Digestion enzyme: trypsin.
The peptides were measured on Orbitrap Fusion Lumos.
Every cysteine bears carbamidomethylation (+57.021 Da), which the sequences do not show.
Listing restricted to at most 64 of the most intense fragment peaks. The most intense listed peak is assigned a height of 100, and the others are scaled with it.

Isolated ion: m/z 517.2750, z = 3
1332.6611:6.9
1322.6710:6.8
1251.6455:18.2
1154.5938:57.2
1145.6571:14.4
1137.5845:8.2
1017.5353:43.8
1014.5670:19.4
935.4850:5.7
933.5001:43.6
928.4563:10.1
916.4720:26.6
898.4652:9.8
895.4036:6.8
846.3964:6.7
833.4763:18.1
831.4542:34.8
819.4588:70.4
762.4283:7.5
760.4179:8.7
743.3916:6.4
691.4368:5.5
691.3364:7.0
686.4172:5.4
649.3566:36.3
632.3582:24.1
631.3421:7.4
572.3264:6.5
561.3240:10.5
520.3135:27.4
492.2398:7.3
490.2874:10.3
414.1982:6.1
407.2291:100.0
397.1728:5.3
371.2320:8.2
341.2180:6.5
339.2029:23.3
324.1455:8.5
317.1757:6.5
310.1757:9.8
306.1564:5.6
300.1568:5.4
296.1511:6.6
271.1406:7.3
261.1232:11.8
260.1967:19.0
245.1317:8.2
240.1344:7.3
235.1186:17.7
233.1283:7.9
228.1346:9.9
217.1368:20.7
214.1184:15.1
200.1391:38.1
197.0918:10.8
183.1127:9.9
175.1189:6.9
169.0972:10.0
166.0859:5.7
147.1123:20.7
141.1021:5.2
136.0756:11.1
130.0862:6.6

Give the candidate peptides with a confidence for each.
NLAPHWAQAATELK (99%)

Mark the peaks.
* 130.0862 = y1-NH3
* 141.1021 = int AP-CO
* 147.1123 = y1
* 169.0972 = int AP
* 200.1391 = a2
* 228.1346 = b2
* 235.1186 = int PH
* 260.1967 = y2
* 271.1406 = int AQA
* 296.1511 = int HW-CO
* 306.1564 = int APH
* 324.1455 = int HW
* 371.2320 = y3-H2O
* 407.2291 = y8-H2O^2+
* 490.2874 = y4
* 561.3240 = y5
* 632.3582 = y6
* 743.3916 = y7-NH3
* 760.4179 = y7
* 831.4542 = y8
* 1017.5353 = y9
* 1154.5938 = y10
* 1251.6455 = y11
* 1322.6710 = y12

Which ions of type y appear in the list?
y1, y2, y4, y5, y6, y7, y8, y9, y10, y11 and y12.

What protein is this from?
protein disulfide-isomerase (g.22439, A0A1B6GWW8, Cuerna arida), residues 144 to 157.